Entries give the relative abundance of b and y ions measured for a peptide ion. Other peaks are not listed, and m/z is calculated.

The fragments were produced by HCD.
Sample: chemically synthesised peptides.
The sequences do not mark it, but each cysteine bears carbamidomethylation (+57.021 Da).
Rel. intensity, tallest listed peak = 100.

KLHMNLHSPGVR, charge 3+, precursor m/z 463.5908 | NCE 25
175.119 13 y1
214.634 6 y4++
242.186 10 b2
258.150 6 y5++
274.187 2 y2
326.680 17 y6++
331.209 2 y3
369.210 5 b6++
379.245 5 b3
383.222 2 y7++
428.262 78 y4
437.739 43 b7++
440.243 3 y8++
481.255 56 b8++
505.764 20 y9++
510.286 2 b4
515.294 69 y5
529.782 2 b9++
558.293 11 b10++
574.293 100 y10++
607.827 2 b11++
624.329 2 b5
630.835 68 y11++
652.353 18 y6
737.413 9 b6
879.480 8 y8
1010.520 5 y9

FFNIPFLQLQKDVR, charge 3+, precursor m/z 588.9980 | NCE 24
175.119 1 y1
274.187 16 y2
295.144 13 b2
389.214 1 y3
409.187 24 b3
443.759 1 y7++
500.301 2 y8++
522.271 6 b4
573.835 2 y9++
622.362 100 y10++
645.368 1 y5
678.904 12 y11++
735.925 58 y12++
746.403 1 b12++
758.452 2 y6
809.459 10 y13++
886.510 1 y7
999.595 1 y8
1146.663 1 y9
1243.716 2 y10

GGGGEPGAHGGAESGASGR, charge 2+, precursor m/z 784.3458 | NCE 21
232.140 1 y2
319.172 1 y3
358.136 4 b5
447.231 2 y5
455.188 1 b6
534.263 5 y6
583.247 9 b8
605.782 100 y14++
663.306 2 y7
670.303 3 y15++
698.814 2 y16++
720.306 11 b9
727.324 7 y17++
734.343 1 y8
755.835 1 y18++
777.327 5 b10
791.364 4 y9
834.349 1 b11
848.386 15 y10
905.386 2 b12
985.445 12 y11
1034.429 4 b13
1113.503 1 y13
1121.461 1 b14
1210.556 8 y14

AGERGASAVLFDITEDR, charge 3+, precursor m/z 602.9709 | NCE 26
129.066 1 b2
175.119 7 y1
258.108 1 b3
260.622 1 y4++
290.146 9 y2
315.154 1 b7++
317.164 2 y5++
350.672 10 b8++
374.677 1 y6++
400.206 25 b9++
414.210 1 b4
419.188 15 y3
448.211 12 y7++
456.749 19 b10++
471.231 1 b5
504.753 5 y8++
520.236 59 y4
530.283 4 b11++
542.268 2 b6
554.288 1 y9++
587.796 14 b12++
629.300 4 b7
633.320 43 y5
633.322 43 y11++
644.338 1 b13++
694.862 4 b14++
700.337 42 b8
748.347 77 y6
799.406 100 b9
895.416 70 y7
912.490 47 b10
1008.500 18 y8
1059.558 2 b11
1107.568 1 y9
1174.585 9 b12
1287.669 1 b13